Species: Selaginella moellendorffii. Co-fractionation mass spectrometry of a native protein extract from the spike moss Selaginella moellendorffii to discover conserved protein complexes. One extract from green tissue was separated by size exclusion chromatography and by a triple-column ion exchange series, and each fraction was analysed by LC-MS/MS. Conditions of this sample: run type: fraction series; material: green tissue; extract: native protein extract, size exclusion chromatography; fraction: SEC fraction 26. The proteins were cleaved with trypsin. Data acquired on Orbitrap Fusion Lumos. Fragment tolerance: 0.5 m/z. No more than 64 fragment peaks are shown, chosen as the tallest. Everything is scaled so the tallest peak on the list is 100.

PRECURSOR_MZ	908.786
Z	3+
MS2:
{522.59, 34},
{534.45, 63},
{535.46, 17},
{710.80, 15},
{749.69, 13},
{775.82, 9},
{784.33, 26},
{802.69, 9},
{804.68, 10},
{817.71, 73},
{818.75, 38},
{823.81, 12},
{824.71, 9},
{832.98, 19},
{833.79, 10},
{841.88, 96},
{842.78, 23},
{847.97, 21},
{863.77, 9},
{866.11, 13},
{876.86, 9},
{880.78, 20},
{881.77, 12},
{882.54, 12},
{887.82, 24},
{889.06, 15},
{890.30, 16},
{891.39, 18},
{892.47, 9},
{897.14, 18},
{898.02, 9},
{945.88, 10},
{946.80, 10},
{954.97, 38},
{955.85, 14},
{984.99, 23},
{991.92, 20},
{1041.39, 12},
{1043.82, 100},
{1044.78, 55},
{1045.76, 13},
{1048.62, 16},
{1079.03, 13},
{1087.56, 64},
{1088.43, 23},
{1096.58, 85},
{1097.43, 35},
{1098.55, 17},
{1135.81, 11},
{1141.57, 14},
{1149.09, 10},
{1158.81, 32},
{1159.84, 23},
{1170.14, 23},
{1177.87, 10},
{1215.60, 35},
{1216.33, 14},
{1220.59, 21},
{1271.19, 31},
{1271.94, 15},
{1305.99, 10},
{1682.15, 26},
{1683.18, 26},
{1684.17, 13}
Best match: AITTGWLHPSINQFDPEPSVPFDR
Match confidence: fairly high, 90%
PTMs: none | Monoisotopic mass: 2723.3344 Da | Backbone bonds with an ion: 9 of 23 | From protein: 3-oxoacyl-[acyl-carrier-protein] synthase (SELMODRAFT_229853, D8QQ18) | Residues: 373-396 | Observed mass: 2723.336 Da | Order not shown by the fragments: A1-L7, P9-I11, N12-Q13, P18-V20, P21-R24
Peak labels: y9^2+ at 522.59, y4 at 534.45, y4 isotope at 535.46, b13^2+ at 710.80, b14^2+ at 784.33, y7 at 817.71, y7 isotope at 818.75, b15^2+ at 841.88, b8 at 880.78, b8 isotope at 881.77, b16^2+ at 890.30, b17-H2O^2+ at 945.88, y17^2+ at 991.92, y9 at 1043.82, y9 isotope at 1044.78, b21-H2O^2+ at 1135.81, y10 at 1158.81, b11 at 1177.87, y11 at 1305.99, b15 at 1682.15, b15 isotope at 1683.18